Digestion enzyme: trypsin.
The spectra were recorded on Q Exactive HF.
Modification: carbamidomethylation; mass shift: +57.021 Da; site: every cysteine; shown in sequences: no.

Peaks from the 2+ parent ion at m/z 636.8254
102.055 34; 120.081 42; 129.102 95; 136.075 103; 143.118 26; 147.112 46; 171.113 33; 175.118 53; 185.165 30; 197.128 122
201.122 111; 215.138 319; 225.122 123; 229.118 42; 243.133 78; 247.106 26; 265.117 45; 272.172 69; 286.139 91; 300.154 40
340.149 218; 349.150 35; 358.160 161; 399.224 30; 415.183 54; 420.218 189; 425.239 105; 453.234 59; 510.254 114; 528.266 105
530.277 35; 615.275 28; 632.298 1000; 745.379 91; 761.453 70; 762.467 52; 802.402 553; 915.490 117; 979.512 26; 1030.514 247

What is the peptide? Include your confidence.
EIDIGIPDSTGR (0.99)

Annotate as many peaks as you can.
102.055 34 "a1"; 120.081 42 "unassigned"; 129.102 95 "unassigned"; 136.075 103 "unassigned"; 143.118 26 "int IG-CO"; 147.112 46 "unassigned"; 171.113 33 "int IG"; 175.118 53 "y1"; 185.165 30 "unassigned"; 197.128 122 "unassigned"
201.122 111 "int ID-CO"; 215.138 319 "a2"; 225.122 123 "b2-H2O"; 229.118 42 "int ID"; 243.133 78 "b2"; 247.106 26 "unassigned"; 265.117 45 "unassigned"; 272.172 69 "unassigned"; 286.139 91 "int DIG"; 300.154 40 "unassigned"
340.149 218 "b3-H2O"; 349.150 35 "unassigned"; 358.160 161 "b3"; 399.224 30 "int IDIG"; 415.183 54 "unassigned"; 420.218 189 "y4"; 425.239 105 "unassigned"; 453.234 59 "b4-H2O"; 510.254 114 "b5-H2O"; 528.266 105 "b5"
530.277 35 "unassigned"; 615.275 28 "y6-NH3"; 632.298 1000 "y6"; 745.379 91 "y7"; 761.453 70 "unassigned"; 762.467 52 "unassigned"; 802.402 553 "y8"; 915.490 117 "y9"; 979.512 26 "unassigned"; 1030.514 247 "y10"

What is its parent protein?
vesicle-fusing ATPase (A0A7M7G6V3), residues 364 to 375.

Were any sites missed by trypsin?
Zero.